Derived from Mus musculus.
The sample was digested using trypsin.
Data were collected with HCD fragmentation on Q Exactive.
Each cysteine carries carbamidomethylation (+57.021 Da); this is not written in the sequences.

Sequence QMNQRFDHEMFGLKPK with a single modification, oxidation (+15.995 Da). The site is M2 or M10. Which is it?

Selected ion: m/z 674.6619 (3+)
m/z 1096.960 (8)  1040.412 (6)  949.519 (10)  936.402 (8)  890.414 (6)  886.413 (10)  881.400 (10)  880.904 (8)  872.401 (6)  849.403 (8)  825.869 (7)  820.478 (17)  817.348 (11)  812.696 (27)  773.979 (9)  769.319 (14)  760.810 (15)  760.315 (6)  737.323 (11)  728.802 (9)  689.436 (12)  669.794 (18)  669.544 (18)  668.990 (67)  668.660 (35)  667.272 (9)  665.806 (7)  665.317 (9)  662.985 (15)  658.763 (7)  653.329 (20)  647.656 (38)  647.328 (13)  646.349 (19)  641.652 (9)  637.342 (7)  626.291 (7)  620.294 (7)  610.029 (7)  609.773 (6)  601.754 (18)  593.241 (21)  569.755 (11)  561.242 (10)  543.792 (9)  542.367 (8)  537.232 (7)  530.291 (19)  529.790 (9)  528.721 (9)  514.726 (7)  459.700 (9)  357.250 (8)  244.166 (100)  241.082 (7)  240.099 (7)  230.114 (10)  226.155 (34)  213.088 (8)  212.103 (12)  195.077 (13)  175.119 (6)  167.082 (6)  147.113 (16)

Supporting ion data: b_9++ at 601.754, y_7 at 820.478 and y_8 at 949.519. Fit: M2, not M10. site: M2 | peptide: QM[Oxidation]NQRFDHEMFGLKPK.

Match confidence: 99%
Peak identities: 244.166 = y_2, 668.990 = precursor-NH3+++, 668.660 = precursor-H2O+++, 226.155 = y_2-H2O, 593.241 = b_9-NH3++, 653.329 = precursor-CH4SO+++, 601.754 = b_9++, 820.478 = y_7, 147.113 = y_1, 760.810 = b_12-NH3++, 769.319 = b_12++, 689.436 = y_6, 212.103 = b_2-CH4SO, 817.348 = b_13-NH3++, 881.400 = b_14-NH3++, 949.519 = y_8, 528.721 = b_8-NH3++, 667.272 = b_10++, 543.792 = y_9++, 459.700 = b_7-H2O++, 936.402 = b_7, 880.904 = b_14-H2O++, 542.367 = y_5, 658.763 = b_10-NH3++, 537.232 = b_8++, 825.869 = b_13++, 872.401 = b_7-CH4SO, 760.315 = b_12-H2O++